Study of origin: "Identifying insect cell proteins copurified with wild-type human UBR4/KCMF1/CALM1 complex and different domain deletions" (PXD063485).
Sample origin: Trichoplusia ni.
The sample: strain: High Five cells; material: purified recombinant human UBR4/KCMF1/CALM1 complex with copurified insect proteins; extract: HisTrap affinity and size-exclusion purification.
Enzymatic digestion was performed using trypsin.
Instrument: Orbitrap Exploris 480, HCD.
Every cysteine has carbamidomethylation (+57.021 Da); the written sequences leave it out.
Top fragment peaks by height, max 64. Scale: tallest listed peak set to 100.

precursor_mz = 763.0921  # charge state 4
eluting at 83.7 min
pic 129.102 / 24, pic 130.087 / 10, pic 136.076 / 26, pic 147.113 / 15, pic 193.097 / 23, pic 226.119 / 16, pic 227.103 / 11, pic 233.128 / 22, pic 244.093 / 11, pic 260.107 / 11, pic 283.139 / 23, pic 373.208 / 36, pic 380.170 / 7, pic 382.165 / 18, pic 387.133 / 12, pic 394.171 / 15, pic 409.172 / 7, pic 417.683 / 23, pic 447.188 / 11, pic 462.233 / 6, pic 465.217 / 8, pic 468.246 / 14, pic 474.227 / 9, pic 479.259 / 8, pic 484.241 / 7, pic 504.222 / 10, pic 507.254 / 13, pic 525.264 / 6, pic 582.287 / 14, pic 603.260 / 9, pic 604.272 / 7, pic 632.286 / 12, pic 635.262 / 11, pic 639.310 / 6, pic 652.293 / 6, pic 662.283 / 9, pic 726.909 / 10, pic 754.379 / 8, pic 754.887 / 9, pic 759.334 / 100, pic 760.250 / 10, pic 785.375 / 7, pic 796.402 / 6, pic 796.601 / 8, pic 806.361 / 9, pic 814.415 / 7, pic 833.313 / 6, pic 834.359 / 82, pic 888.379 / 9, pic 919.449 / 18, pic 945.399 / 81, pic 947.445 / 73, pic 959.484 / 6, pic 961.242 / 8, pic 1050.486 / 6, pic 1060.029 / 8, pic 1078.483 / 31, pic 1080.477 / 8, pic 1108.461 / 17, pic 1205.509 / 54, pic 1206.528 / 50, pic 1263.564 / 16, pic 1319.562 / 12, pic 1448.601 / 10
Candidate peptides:
1. SRMEMQALMQGPQIENPYGEPCEPEK (99%)
Formula: C127H201N35O44S4
Monoisotopic mass: 3048.3449 Da
Bond coverage: 17 of 25
Protein match: Cleavage stimulation factor subunit 2 isoform X1 (LOC113505766, A0A7E5WU60)
Taxon: Trichoplusia ni
Residues whose order the peaks leave open: S1-E4, Q10-G11, P12-I14, C22-E23, P24-E25
Explained peaks: y1-H2O (129.102) | y1-NH3 (130.087) | imm Y (136.076) | y1 (147.113) | internal PQ (226.119) | internal EP (227.103) | internal EN (244.093) | internal MQ (260.107) | internal QGP (283.139) | y3 (373.208) | y6 2+ (380.170) | b6 2+ (382.165) | internal EPC (387.133) | b7-NH3 2+ (409.172) | b7 2+ (417.683) | internal PYGE (447.188) | b8-H2O 2+ (465.217) | internal PQIE (468.246) | b8 2+ (474.227) | y4-H2O (484.241) | b4 (504.222) | internal PQIEN (582.287) | y10 2+ (603.260) | b11 2+ (632.286) | b5 (635.262) | y5 (662.283) | y6 (759.334) | a7 (806.361) | b7 (834.359) | y7 (888.379) | a8 (919.449) | y8 (945.399) | b8 (947.445) | a9 (1050.486) | b9 (1078.483) | y9 (1108.461) | y10 (1205.509) | b11 (1263.564) | y11 (1319.562) | y12 (1448.601)